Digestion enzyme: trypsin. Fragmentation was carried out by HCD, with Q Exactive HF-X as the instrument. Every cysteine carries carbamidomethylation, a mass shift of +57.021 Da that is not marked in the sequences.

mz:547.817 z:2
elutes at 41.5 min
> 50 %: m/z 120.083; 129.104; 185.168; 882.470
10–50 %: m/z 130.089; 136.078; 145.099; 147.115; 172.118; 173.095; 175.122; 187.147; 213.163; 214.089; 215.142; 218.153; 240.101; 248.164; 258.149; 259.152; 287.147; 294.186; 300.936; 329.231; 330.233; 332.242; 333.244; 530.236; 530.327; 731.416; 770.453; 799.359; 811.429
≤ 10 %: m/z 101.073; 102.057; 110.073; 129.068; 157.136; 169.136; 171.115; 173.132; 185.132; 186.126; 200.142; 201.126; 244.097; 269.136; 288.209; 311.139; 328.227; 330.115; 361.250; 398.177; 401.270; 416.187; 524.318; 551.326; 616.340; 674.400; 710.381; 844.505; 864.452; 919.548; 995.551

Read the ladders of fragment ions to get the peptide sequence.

Precursor neutral mass is 1093.619 Da (m/z 547.817, charge state 2+).

In the y series, reading runs from the C-terminus and begins at water plus a proton (19.018):
y1 147.115: +128.097 = K
y2 248.164: +101.049 = T
y3 361.250: +113.086 = L/I
y4 524.318: +163.068 = Y
y 710.381: +186.063 = maybe W, or A + D, or E + G; order not shown
y 811.429: +101.048 = T
y 882.470: +71.041 = A
y 995.551: +113.081 = L/I
Remaining mass between the last y ion and MH+: 99.08 = V

These steps get as far as VLAT[186.063]YLTK, leaving the gaps open. Each L may be isoleucine.

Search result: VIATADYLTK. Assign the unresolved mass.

186.063 Da is AD, whose residues add up to 186.064.
Total: 1093.602 Da calculated, 1093.619 Da from the precursor.

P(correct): 99%
Interpreted peaks:
ion	m/z
y1-H2O	129.10
y1-NH3	130.09
imm(Y)	136.08
y1	147.12
a2	185.17
b2	213.16
y2	248.16
y3	361.25
y4	524.32
y6	710.38
y7	811.43
y8-H2O	864.45
y8	882.47
y9	995.55